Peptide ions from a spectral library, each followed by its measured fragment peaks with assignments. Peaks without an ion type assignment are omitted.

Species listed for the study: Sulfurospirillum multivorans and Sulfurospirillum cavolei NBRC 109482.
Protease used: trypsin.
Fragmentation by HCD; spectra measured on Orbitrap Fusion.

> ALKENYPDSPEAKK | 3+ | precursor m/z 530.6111
moz: 129.102 y: 1.00 ion: y_1-H2O,
moz: 130.086 y: 0.18 ion: y_1-NH3,
moz: 136.076 y: 0.94 ion: imm(Y),
moz: 147.113 y: 0.38 ion: y_1,
moz: 157.134 y: 0.59 ion: a_2,
moz: 185.129 y: 0.20 ion: b_2,
moz: 275.208 y: 0.14 ion: y_2,
moz: 286.674 y: 0.24 ion: y_5 2+,
moz: 298.140 y: 0.15 ion: PEA internal,
moz: 300.119 y: 0.16 ion: PDS internal,
moz: 330.190 y: 0.21 ion: y_6 2+,
moz: 346.245 y: 0.22 ion: y_3,
moz: 372.188 y: 0.13 ion: KEN internal,
moz: 426.235 y: 0.14 ion: PEAK internal,
moz: 427.224 y: 0.14 ion: y_8-H2O 2+,
moz: 436.230 y: 0.43 ion: y_8 2+,
moz: 535.252 y: 0.22 ion: KENY internal,
moz: 556.310 y: 0.49 ion: b_5,
moz: 572.341 y: 0.61 ion: y_5,
moz: 659.373 y: 0.62 ion: y_6,
moz: 703.352 y: 0.35 ion: y_12 2+,
moz: 719.373 y: 0.51 ion: b_6,
moz: 774.401 y: 0.60 ion: y_7,
moz: 799.395 y: 0.19 ion: b_7-NH3,
moz: 853.443 y: 0.18 ion: y_8-H2O,
moz: 871.454 y: 0.84 ion: y_8
How sure: 99%

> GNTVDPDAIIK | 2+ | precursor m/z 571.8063
moz: 129.102 y: 0.32 ion: y_1-H2O,
moz: 130.086 y: 0.11 ion: y_1-NH3,
moz: 147.113 y: 0.27 ion: y_1,
moz: 155.045 y: 0.12 ion: b_2-NH3,
moz: 172.072 y: 0.32 ion: b_2,
moz: 255.109 y: 0.33 ion: b_3-H2O,
moz: 260.197 y: 0.15 ion: y_2,
moz: 273.119 y: 0.29 ion: b_3,
moz: 284.124 y: 0.11 ion: PDA internal,
moz: 354.177 y: 0.11 ion: b_4-H2O,
moz: 373.281 y: 0.07 ion: y_3,
moz: 397.208 y: 0.15 ion: PDAI internal,
moz: 399.151 y: 0.19 ion: DPDA internal,
moz: 444.318 y: 0.14 ion: y_4,
moz: 510.293 y: 0.07 ion: PDAII internal,
moz: 656.399 y: 1.00 ion: y_6,
moz: 771.426 y: 0.84 ion: y_7,
moz: 870.494 y: 0.29 ion: y_8,
moz: 971.542 y: 0.11 ion: y_9
How sure: 99%